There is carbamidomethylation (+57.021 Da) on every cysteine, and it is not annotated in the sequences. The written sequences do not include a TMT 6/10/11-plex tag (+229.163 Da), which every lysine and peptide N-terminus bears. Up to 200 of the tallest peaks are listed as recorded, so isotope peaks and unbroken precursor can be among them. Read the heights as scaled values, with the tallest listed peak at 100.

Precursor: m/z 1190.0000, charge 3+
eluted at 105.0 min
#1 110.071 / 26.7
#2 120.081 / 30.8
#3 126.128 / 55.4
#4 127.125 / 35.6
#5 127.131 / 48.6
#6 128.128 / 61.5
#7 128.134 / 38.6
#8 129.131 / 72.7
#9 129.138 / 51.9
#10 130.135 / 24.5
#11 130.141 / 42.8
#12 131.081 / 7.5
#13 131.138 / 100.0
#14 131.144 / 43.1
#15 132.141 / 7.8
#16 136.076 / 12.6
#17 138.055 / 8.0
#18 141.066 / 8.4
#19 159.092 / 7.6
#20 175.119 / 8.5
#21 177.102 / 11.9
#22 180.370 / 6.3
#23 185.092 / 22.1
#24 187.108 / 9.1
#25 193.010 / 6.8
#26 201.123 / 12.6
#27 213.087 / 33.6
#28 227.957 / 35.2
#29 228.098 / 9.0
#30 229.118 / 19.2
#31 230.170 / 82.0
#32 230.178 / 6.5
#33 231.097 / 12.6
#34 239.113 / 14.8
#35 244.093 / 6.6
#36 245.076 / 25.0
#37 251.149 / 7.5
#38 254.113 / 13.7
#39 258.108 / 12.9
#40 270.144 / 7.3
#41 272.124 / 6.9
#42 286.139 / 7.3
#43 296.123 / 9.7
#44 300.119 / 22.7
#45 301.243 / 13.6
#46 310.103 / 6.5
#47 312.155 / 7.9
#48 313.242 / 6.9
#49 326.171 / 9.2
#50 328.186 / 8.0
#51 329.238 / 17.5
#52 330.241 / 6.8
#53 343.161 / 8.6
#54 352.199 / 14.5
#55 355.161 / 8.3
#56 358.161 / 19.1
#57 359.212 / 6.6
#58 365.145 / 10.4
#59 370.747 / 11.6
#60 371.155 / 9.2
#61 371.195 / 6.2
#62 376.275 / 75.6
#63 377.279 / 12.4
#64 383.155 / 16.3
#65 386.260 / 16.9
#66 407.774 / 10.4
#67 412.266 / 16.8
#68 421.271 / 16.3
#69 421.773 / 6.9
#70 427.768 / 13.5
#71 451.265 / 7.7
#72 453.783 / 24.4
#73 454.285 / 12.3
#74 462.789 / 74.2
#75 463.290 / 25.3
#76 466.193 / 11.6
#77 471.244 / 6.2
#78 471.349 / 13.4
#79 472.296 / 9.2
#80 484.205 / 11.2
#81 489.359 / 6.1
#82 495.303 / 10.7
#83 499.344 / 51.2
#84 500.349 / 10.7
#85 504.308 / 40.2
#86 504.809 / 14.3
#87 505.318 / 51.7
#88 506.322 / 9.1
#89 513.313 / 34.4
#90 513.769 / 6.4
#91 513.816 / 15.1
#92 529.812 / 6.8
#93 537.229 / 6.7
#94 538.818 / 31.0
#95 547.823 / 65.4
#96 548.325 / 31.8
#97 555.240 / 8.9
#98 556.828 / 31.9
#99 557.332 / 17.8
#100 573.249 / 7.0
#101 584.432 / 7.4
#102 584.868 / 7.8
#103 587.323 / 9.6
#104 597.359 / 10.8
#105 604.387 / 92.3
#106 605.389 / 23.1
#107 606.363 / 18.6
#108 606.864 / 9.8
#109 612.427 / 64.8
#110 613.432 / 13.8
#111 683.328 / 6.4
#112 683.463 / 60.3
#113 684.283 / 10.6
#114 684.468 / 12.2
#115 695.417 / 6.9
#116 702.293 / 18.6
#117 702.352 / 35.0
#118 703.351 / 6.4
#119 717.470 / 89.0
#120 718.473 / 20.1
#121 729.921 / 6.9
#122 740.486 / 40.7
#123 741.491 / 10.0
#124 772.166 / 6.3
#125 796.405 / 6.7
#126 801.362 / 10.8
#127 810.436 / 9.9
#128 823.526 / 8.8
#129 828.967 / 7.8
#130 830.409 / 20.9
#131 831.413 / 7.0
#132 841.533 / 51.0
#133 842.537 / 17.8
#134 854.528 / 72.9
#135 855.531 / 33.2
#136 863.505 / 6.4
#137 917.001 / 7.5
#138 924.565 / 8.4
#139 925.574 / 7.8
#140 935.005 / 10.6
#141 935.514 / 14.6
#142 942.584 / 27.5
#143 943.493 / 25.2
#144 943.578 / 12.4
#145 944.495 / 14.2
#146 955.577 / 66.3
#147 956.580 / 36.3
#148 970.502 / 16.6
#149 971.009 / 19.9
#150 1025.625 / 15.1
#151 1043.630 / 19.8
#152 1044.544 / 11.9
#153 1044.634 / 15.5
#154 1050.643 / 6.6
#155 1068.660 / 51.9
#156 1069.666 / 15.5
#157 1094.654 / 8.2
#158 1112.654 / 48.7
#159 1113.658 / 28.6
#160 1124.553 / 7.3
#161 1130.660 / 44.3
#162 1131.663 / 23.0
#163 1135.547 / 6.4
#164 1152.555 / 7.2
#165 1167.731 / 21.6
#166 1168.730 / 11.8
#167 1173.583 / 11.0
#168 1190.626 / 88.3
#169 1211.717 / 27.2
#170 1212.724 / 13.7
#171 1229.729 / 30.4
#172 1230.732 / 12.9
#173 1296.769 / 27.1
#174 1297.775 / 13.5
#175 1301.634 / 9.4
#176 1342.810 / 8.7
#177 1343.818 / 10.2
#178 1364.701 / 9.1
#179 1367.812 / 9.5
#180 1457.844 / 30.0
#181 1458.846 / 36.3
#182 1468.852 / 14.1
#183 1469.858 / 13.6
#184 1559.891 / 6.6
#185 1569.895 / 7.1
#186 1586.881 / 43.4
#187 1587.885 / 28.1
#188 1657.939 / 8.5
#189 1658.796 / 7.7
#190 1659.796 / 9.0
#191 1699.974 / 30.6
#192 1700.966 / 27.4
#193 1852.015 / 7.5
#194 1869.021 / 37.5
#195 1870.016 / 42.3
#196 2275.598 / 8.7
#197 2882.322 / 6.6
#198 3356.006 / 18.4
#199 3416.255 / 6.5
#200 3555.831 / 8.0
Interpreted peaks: 110.07 = H immonium, 126.13 = reporter, 127.13 = reporter, 127.13 = reporter, 128.13 = reporter, 128.13 = reporter, 129.13 = reporter, 129.14 = reporter, 130.14 = reporter, 130.14 = reporter, 131.14 = reporter, 131.14 = reporter, 132.14 = reporter 13C, 185.09 = internal PD-CO, 187.11 = internal SV, 201.12 = internal LD-CO, 213.09 = internal PD, 229.12 = internal LD, 230.17 = cleaved tag, 239.11 = internal TH, 245.08 = internal DE, 251.15 = internal HI, 300.12 = internal PDS, 301.24 = a1+, 326.17 = internal LPD, 328.19 = internal VLD, 329.24 = b1+, 330.24 = b1+ 13C, 352.20 = internal LTH, 358.16 = internal LDE, 376.28 = y1+, 377.28 = y1+ 13C, 386.26 = b2+, 427.77 = y5++, 451.27 = internal VLTH, 471.24 = internal LDEL, 471.35 = a3+, 499.34 = b3+, 500.35 = b3+ 13C, 505.32 = y2+, 506.32 = y2+ 13C, 573.25 = internal PDSTTA, 584.43 = a4+, 604.39 = y3+, 605.39 = y3+ 13C, 612.43 = b4+, 613.43 = b4+ 13C, 683.46 = b5+, 684.47 = b5+ 13C, 717.47 = y4+, 718.47 = y4+ 13C, 740.49 = b6+, 741.49 = b6+ 13C, 823.53 = b7-H2O+, 828.97 = y13++, 841.53 = b7+, 842.54 = b7+ 13C, 854.53 = y5+, 855.53 = y5+ 13C, 924.57 = b8-H2O+, 925.57 = b8-H2O+ 13C, 935.01 = y15++, 935.51 = y15++ 13C, 942.58 = b8+, 955.58 = y6+, 956.58 = y6+ 13C, 1025.63 = b9-H2O+, 1043.63 = b9+, 1044.63 = b9+ 13C, 1050.64 = y7-H2O+, 1068.66 = y7+, 1069.67 = y7+ 13C, 1112.65 = b10-H2O+, 1113.66 = b10-H2O+ 13C, 1130.66 = b10+, 1131.66 = b10+ 13C, 1167.73 = y8+, 1168.73 = y8+ 13C, 1211.72 = b11-H2O+, 1212.72 = b11-H2O+ 13C, 1229.73 = b11+, 1230.73 = b11+ 13C, 1296.77 = y9+, 1297.78 = y9+ 13C, 1342.81 = b12+, 1343.82 = b12+ 13C, 1367.81 = y10+, 1457.84 = b13+, 1458.85 = b13+ 13C, 1468.85 = y11+, 1469.86 = y11+ 13C, 1569.90 = y12+, 1586.88 = b14+, 1587.89 = b14+ 13C, 1699.97 = b15+, 1700.97 = b15+ 13C, 1869.02 = y15+, 1870.02 = y15+ 13C
Plausible peptides:
  VGILAGTTTSVLDELPDSTTAEVLTHIVEK [secure, 99%]
Modifications: only the fixed ones
Monoisotopic mass: 3566.9701 Da
Matched intensity: 66%
Cleavages seen: 28 of 29
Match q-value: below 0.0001
Protein: Cytosolic Fe-S cluster assembly factor Nubp2 homolog (Nubp2, Q9VPD2)
Organism: Drosophila melanogaster

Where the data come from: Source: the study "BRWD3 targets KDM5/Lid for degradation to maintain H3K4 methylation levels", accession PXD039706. The sample was prepared from Drosophila melanogaster. Conditions of this sample: material: embryos; time: 18-24 h after egg laying; extract: anti-HA immunoprecipitation; mixed conditions: BRWD3-HA IP and Oregon-R control IP, 3 replicates each. The enzyme used for digestion was trypsin. These are HCD spectra acquired on Orbitrap Fusion.